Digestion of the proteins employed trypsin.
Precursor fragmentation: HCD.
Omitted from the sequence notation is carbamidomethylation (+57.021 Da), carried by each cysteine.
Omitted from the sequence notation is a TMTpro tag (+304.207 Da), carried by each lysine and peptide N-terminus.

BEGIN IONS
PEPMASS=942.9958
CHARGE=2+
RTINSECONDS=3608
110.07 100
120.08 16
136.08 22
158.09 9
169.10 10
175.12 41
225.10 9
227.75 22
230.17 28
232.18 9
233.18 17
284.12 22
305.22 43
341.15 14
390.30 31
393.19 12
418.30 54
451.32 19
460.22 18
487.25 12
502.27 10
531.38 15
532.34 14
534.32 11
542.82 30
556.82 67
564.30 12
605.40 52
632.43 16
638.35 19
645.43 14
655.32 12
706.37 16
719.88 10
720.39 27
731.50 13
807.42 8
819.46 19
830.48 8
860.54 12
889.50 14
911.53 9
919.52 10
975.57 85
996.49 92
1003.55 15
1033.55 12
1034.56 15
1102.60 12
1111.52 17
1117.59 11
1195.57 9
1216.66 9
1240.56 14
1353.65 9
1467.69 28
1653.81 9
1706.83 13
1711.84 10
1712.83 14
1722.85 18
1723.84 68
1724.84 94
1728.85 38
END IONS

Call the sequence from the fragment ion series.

Precursor m/z = 942.9958, charge = 2+, neutral mass = 1883.977 Da.

Reading from the C-terminal end, the y series starts at water plus a proton (19.018):
y1 175.12: +156.10 = R
y3 393.19: +218.07 = a gap, perhaps A + M(+15.99), or M + S
y5 655.32: +262.13 = a gap, perhaps V + Y
y? 996.49: +341.17 = residues left unassigned
y? 1111.52: +115.03 = D
y? 1240.56: +129.04 = E
y? 1353.65: +113.09 = L/I
y? 1467.69: +114.04 = N
Last y -> MH+ (whole peptide): 417.29 = L/I with the terminal +304.21

From a start of one proton (1.007), the b ions read from the N-terminal end:
b1 418.30: +417.29 = L/I with the terminal +304.21
b2 532.34: +114.04 = N
b3 645.43: +113.09 = L/I
b5 889.50: +244.07 = a gap, perhaps D + E, or M(+15.99) + P
b6 1003.55: +114.05 = N
b7 1102.60: +99.05 = V

The complement of y 655.32 lies 128.07 from b 1102.60: Q

From these steps alone: LNLEDNVQ[262.13 Da][218.07 Da]R. L = Leu or Ile.

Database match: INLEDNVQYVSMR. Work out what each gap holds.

262.13 Da is YV, whose residues add up to 262.132.
218.07 Da is SM, whose residues add up to 218.073.
Its calculated mass is 1883.974 Da, and the precursor gives 1883.977.

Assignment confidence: confident
Annotated peaks:
imm. Y 136.08
y1-17 158.09
y1 175.12
tag ion 305.22
a1 390.30
y3 393.19
b1 418.30
b2 532.34
b3 645.43
y5 655.32
b5 889.50
y8 996.49
b6 1003.55
b7 1102.60
y9 1111.52
y10 1240.56
y11 1353.65
y12 1467.69